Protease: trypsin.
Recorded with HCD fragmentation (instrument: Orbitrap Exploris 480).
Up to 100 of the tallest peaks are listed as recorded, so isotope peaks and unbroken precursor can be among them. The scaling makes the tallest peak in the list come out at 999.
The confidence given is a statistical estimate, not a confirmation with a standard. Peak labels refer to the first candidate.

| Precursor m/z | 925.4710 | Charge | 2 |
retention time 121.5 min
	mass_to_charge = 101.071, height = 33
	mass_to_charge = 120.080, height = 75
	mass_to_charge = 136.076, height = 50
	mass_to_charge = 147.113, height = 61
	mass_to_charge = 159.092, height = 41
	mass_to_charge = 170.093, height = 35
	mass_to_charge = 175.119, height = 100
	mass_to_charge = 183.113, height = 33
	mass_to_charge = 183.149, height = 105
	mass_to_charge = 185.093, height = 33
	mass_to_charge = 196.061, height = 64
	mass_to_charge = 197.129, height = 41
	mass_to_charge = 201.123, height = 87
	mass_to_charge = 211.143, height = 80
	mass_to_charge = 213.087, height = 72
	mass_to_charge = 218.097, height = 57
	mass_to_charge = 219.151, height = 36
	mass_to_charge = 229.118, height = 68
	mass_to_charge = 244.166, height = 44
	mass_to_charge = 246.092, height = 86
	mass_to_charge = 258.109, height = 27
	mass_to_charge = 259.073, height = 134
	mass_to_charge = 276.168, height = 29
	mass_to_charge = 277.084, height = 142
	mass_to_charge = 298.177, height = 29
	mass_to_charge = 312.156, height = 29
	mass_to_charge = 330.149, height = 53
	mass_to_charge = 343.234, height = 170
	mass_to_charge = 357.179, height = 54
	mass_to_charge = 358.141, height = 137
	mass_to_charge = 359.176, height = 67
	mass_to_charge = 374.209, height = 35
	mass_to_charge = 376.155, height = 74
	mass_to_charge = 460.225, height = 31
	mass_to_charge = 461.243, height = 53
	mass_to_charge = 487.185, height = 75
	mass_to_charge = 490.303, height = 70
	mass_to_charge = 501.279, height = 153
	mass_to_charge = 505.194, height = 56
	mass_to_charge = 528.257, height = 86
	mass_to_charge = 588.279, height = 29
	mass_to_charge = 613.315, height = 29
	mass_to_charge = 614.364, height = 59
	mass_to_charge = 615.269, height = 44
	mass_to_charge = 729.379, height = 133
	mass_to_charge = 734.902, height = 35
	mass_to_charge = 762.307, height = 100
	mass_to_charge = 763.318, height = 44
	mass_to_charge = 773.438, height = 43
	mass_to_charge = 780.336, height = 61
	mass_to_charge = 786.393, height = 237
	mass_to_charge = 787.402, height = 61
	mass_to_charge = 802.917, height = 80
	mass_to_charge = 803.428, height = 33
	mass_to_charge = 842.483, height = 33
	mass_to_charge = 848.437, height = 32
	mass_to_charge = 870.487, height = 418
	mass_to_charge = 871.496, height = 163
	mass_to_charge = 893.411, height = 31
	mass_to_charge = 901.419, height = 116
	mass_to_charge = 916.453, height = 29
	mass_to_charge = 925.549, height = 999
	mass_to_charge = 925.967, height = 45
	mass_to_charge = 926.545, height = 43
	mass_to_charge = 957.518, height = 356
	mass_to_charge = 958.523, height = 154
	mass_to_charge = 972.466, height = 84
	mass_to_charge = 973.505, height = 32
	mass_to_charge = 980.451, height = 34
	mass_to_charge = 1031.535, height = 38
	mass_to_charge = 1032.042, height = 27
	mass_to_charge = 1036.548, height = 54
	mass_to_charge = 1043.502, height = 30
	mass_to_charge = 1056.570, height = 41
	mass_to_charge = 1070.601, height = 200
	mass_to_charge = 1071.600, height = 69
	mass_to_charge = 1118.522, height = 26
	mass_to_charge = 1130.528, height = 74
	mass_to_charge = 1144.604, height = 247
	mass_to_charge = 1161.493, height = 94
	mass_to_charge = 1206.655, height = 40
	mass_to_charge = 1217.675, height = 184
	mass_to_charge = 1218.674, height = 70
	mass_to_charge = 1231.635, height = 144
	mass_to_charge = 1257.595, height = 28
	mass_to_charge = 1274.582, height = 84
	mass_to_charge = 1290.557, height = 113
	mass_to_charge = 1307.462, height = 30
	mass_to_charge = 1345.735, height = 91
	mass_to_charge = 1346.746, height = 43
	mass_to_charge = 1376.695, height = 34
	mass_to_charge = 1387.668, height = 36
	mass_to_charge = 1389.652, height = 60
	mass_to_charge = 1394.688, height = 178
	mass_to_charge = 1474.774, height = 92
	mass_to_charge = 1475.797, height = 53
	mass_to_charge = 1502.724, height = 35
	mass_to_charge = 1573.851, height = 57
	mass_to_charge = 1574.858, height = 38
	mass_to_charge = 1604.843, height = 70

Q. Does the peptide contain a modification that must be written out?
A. Yes, the peptide carries oxidation on M2.

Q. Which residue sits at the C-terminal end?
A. Residue: lysine (K).

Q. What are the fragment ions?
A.
101.071 → imm. Q
120.080 → imm. F
147.113 → y(1)+
159.092 → imm. W
183.113 → internal IS-H2O
185.093 → internal SP
197.129 → internal PV
201.123 → internal IS
213.087 → b(2)-CH4SO+
229.118 → internal VE
258.109 → internal EQ
259.073 → b(2)-H2O+
277.084 → b(2)+
298.177 → internal ISP
312.156 → b(3)-CH4SO+
343.234 → y(3)+
357.179 → internal VEQ
358.141 → b(3)-H2O+
376.155 → b(3)+
487.185 → b(4)-H2O+
490.303 → y(4)+
505.194 → b(4)+
729.379 → y(12)-NH3++
762.307 → b(6)-H2O+
763.318 → b(6)-H2O+ isotope
773.438 → y(6)+
780.336 → b(6)+
870.487 → y(7)+
871.496 → y(7)+ isotope
893.411 → b(7)+
916.453 → prec-H2O++
957.518 → y(8)+
958.523 → y(8)+ isotope
980.451 → b(8)+
1070.601 → y(9)+
1071.600 → y(9)+ isotope
1217.675 → y(10)+
1218.674 → y(10)+ isotope
1345.735 → y(11)+
1346.746 → y(11)+ isotope
1474.774 → y(12)+
1573.851 → y(13)+
1574.858 → y(13)+ isotope

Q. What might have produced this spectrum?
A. EM[+15.9949]VEQFISPPWFPVK 0.90
Another precursor seems to contribute: NMITGAAQMDGAILVC[+57.0215]SAADGPMPQTR, 3+, precursor 926.09. Ions: y(1)+ 175.119, b(2)+ 246.092, y(2)+ 276.168, b(3)+ 359.176, b(4)+ 460.225, y(4)+ 501.279, b(6)+ 588.279, y(7)+ 786.393, y(8)+ 901.419, y(9)+ 972.466, y(10)+ 1043.502, y(11)+ 1130.528, b(13)+ 1274.582, y(12)+ 1290.557, b(14)+ 1387.668